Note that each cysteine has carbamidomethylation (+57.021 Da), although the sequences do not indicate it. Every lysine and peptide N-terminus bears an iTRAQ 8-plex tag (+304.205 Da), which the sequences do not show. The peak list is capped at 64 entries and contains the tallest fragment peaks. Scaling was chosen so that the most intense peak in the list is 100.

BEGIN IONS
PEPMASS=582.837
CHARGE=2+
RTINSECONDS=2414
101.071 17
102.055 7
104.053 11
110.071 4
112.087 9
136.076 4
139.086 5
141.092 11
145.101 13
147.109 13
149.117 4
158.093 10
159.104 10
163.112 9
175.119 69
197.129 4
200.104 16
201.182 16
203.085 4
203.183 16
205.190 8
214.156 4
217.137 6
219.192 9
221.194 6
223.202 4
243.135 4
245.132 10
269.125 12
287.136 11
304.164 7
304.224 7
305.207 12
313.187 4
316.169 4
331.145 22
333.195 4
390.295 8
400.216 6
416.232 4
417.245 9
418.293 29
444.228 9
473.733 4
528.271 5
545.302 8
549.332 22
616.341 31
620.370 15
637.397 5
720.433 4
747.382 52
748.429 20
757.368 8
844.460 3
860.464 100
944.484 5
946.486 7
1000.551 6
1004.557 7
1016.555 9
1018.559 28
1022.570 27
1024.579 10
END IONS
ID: IMAQIER
Confidence in the match: confident
PTMs: only the fixed ones
Formula: C43[13C]7H89N14[15N]O14S
Calculated monoisotopic mass: 1163.6639 Da
Backbone bonds with an ion: 6 of 6
Order taken from the database: none
Peaks accounted for:
mz,ion
175.119,y(1)
747.382,y(6)
616.341,y(5)
418.293,b(1)
331.145,internal MAQ
549.332,b(2)
748.429,b(4)
101.071,Q immonium
620.370,b(3)
104.053,M immonium
287.136,y(2)-NH3
158.093,y(1)-NH3
444.228,internal MAQI
417.245,y(3)
112.087,R-NH3 immonium
545.302,y(4)
390.295,a(1)
102.055,E immonium
304.164,y(2)
400.216,y(3)-NH3
528.271,y(4)-NH3
313.187,internal AQI
720.433,a(4)

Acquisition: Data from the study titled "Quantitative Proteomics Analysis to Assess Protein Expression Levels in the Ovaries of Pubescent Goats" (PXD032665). The sample analysed here came from Capra hircus. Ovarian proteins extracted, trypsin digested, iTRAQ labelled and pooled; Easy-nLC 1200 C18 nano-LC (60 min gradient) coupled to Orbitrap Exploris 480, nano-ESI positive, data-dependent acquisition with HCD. Recorded for this sample: strain: Anhui white goat; material: ovary; itraq mix: prepubertal and pubertal ovaries. Protease for the digest: trypsin.